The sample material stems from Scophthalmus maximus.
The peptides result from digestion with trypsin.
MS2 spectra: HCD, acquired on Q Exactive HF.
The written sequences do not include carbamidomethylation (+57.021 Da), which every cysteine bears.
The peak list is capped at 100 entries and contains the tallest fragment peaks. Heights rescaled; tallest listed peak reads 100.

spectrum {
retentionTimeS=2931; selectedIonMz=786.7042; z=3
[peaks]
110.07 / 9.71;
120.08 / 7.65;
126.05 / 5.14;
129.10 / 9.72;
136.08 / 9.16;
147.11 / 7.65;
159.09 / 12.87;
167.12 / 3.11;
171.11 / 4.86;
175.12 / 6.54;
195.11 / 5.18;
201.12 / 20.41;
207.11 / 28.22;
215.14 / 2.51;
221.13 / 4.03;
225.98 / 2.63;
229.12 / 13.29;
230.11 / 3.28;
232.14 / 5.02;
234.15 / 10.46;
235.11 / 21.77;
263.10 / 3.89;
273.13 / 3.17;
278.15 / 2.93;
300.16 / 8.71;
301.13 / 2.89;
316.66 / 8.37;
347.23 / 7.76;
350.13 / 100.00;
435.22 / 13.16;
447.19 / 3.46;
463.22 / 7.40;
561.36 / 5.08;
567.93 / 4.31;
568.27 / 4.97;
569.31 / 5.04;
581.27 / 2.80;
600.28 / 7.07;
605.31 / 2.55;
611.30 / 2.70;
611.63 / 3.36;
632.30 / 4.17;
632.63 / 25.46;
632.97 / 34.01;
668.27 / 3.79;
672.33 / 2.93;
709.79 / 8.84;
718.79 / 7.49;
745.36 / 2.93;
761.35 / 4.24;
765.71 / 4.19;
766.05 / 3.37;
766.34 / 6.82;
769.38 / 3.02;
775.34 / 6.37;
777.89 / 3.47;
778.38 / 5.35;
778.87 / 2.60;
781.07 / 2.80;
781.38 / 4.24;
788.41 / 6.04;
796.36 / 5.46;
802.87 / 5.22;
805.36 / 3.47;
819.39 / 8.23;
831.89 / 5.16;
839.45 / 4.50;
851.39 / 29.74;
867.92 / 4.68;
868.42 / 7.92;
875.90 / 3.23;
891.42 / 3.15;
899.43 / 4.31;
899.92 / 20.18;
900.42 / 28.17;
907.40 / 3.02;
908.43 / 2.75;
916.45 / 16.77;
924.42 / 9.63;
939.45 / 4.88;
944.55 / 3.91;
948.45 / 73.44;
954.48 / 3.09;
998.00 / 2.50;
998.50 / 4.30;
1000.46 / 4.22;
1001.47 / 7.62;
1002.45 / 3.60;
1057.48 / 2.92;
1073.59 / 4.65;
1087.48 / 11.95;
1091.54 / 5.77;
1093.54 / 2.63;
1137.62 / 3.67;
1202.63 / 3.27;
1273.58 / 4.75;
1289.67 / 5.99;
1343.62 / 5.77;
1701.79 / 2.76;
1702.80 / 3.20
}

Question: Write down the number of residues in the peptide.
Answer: Length: 21 residues.

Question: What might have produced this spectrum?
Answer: SFDIPPPPM[+15.9949]GPDHDYDTIISK (confident)

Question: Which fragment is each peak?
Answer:
147.11 → y1
234.15 → y2
347.23 → y3
561.36 → y5
839.45 → y7
954.48 → y8
1091.54 → y9
802.87 → y14++
1701.79 → y15
851.39 → y15++
899.92 → y16++
948.45 → y17++
235.11 → b2
350.13 → b3
463.22 → b4
129.10 → y1-H2O
1343.62 → y12-NH3
819.39 → y15-CH4SO++
867.92 → y16-CH4SO++
891.42 → y16-NH3++
916.45 → y17-CH4SO++
939.45 → y17-H2O++
207.11 → a2
435.22 → a4
167.12 → int. PP-CO
195.11 → int. PP
201.12 → int. IS
215.14 → int. TI
229.12 → int. DI
263.10 → int. FD
110.07 → immonium H
120.08 → immonium F
136.08 → immonium Y
868.42 → y16-CH4SO++ 13C
900.42 → y16++ 13C
1702.80 → y15 13C

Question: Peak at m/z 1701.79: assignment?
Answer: The identity of the m/z 1701.79 peak is y15: the last 15 residues (PPMGPDHDYDTIISK), charge 1+.

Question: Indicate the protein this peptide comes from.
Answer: Phosphoglycerate mutase (F2P81_020223, A0A6A4S8K2), residues 118 to 138 (not unique: other genes encoding it, 1).

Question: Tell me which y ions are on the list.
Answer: y1, y2, y3, y5, y7, y8, y9, y14, y15, y16 and y17.